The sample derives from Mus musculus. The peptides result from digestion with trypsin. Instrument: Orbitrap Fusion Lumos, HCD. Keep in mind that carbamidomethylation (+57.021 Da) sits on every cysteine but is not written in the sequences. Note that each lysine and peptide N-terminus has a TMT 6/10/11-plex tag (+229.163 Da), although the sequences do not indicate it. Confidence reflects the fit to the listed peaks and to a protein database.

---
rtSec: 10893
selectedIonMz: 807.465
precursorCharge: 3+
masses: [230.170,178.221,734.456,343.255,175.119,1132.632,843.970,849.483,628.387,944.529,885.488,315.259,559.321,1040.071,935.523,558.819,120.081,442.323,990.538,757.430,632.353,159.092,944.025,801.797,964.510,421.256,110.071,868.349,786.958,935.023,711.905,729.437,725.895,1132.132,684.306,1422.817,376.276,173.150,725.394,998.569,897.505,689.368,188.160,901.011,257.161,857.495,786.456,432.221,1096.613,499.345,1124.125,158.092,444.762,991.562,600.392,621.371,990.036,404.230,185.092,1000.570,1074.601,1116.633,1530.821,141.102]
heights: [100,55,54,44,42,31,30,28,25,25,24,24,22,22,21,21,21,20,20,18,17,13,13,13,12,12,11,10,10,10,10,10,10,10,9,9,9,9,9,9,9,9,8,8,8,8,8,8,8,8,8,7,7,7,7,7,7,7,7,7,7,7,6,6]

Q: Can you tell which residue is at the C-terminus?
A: Arginine [R].

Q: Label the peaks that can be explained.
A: [(175.119, "y1 +R"), (421.256, "y3 +FV"), (621.371, "y5 +SI"), (734.456, "y6 +I"), (849.483, "y7 +D"), (964.510, "y8 +D"), (1422.817, "y10 +TK"), (711.905, "y10++"), (990.036, "y15++"), (343.255, "b1 +L"), (442.323, "b2 +V"), (499.345, "b3 +G"), (628.387, "b4 +E"), (757.430, "b5 +E"), (885.488, "b6 +Q"), (998.569, "b7 +L"), (786.456, "b10++ +TKD"), (843.970, "b11++ +D"), (944.025, "b13++ +IS"), (1000.570, "b14++ +I"), (158.092, "y1-NH3"), (257.161, "y2-NH3"), (404.230, "y3-NH3"), (935.023, "b13-H2O++"), (935.523, "b13-NH3++"), (991.562, "b14-H2O++"), (315.259, "a1"), (600.392, "a4"), (729.437, "a5"), (857.495, "a6"), (801.797, "precursor-NH3+++"), (689.368, "int TKDD"), (120.081, "Imm-F"), (230.170, "cleaved tag"), (786.958, "b10++ 13C"), (944.529, "b13++ 13C")]

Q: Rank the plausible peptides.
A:
  LVGEEQLTKDDISIFVR (very high, 99%)